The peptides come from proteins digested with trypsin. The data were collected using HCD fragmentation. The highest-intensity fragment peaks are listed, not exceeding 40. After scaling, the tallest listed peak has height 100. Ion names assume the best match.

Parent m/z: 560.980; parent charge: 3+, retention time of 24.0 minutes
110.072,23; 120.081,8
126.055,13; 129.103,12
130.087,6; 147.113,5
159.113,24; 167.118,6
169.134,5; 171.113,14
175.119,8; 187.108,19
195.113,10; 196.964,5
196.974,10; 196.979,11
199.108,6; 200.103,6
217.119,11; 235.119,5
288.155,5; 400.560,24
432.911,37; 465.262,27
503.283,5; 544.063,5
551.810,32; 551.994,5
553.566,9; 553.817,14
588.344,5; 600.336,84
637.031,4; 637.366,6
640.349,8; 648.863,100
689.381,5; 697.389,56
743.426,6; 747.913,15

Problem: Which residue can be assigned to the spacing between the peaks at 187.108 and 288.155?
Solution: A difference of 101.047 is observed; it matches threonine (T), residue mass 101.048.

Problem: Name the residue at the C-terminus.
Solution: Arginine, i.e. R.

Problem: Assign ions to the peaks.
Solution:
* 159.113 = a2
* 167.118 = internal PP-CO
* 171.113 = internal TP-CO
* 175.119 = y1
* 187.108 = b2
* 195.113 = internal PP
* 199.108 = internal TP
* 288.155 = b3
* 465.262 = b9++
* 503.283 = y9++
* 551.810 = y10++
* 600.336 = y11++
* 640.349 = y12-NH3++
* 648.863 = y12++
* 697.389 = y13++
* 747.913 = y14++

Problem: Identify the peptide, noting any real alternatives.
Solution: SVTPPPPPRGQTPPPR - high, 99%

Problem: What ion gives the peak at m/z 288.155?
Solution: m/z 288.155 is labelled b3, which refers to the first 3 residues (SVT), charge 1+.

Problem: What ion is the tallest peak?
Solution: The peak at m/z 648.863 is y12++: the last 12 residues (PPPPRGQTPPPR), charge 2+.

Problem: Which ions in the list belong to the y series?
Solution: y1, y9, y10, y11, y12, y13 and y14.